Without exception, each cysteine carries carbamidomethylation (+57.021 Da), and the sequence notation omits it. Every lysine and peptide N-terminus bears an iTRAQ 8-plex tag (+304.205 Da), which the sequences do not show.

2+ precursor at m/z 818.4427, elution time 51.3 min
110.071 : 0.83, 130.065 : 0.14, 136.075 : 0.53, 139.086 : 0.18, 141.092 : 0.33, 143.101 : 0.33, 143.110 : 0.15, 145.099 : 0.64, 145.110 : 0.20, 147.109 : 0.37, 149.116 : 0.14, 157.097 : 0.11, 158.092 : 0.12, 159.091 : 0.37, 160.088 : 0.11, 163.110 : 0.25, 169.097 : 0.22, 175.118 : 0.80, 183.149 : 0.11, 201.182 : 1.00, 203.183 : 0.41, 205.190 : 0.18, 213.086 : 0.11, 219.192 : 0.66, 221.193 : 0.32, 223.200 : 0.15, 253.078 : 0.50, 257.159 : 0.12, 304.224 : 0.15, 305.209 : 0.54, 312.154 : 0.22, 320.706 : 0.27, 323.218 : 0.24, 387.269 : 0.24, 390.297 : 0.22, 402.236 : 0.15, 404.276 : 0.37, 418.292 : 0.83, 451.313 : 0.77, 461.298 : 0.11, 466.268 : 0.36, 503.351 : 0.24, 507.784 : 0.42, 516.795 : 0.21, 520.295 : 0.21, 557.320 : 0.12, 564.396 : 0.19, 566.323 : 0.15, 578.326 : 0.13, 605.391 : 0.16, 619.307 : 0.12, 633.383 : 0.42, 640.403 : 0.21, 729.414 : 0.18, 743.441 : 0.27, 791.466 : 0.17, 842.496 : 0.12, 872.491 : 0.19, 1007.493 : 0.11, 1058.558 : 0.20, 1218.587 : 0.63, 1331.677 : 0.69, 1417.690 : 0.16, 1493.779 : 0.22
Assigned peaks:
158.092 y1-NH3
159.091 W immonium
175.118 y1
257.159 y2-NH3
387.269 y3
390.297 a1
418.292 b1
578.326 b2
743.441 y6
872.491 y7
1007.493 b5
1058.558 y8
1218.587 y9
Hits:
1) ICWENLEIVR, 99%
Modified residues: only the fixed ones
Chemical formula: C66[13C]7H118N19[15N]O20S
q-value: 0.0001
Species: Penaeus vannamei
Cleavage: one end was not made by the enzyme

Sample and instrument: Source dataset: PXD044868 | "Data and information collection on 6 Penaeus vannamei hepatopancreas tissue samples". Organism of origin: Penaeus vannamei. Sample details: material: hepatopancreas; treatment: white spot syndrome virus infection; time: 12 h post infection. The protease used was trypsin. Spectrometer: Q Exactive HF.